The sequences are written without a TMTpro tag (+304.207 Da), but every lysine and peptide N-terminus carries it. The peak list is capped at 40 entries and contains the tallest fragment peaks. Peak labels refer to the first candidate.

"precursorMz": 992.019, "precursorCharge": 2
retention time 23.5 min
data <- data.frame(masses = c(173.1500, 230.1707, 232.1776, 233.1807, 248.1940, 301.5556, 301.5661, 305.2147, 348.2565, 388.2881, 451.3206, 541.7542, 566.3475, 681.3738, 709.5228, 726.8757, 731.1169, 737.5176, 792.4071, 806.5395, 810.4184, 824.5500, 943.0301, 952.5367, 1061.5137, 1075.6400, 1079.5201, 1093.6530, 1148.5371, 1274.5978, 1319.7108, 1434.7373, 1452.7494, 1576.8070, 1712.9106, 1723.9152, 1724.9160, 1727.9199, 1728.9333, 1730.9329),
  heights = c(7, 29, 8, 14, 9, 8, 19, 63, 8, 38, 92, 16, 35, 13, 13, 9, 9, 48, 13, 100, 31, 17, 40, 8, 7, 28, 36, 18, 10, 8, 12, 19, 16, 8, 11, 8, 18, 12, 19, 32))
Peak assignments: 451.3206 y1+; 566.3475 y2+; 681.3738 y3+; 810.4184 y4+; 1079.5201 y7+; 737.5176 b1+; 792.4071 y4-H2O+; 1061.5137 y7-H2O+; 1148.5371 y8-H3PO4+; 806.5395 b2-H3PO4+; 1075.6400 b5-H3PO4+; 1319.7108 b7-H3PO4+; 1434.7373 b8-H3PO4+; 709.5228 a1+; 943.0301 p-H3PO4++; 305.2147 whole tag
Best candidate: KS[Phospho]PGDEDDK (0.99)
Modifications: phosphorylation on S2; Theoretical neutral mass: 1982.0179 Da; Backbone bonds with an ion: 6 of 8; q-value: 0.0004; Neutral mass: 1982.023 Da; Residues the ladder does not order: P3-D5

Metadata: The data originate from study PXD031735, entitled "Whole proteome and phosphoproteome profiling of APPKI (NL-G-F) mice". Sample organism: Mus musculus. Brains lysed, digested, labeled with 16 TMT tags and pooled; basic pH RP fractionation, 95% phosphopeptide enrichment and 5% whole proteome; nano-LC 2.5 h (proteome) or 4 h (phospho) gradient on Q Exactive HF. Recorded for this sample: material: brain. The proteins underwent trypsin digestion. Fragment spectra were generated by HCD and measured on Q Exactive HF.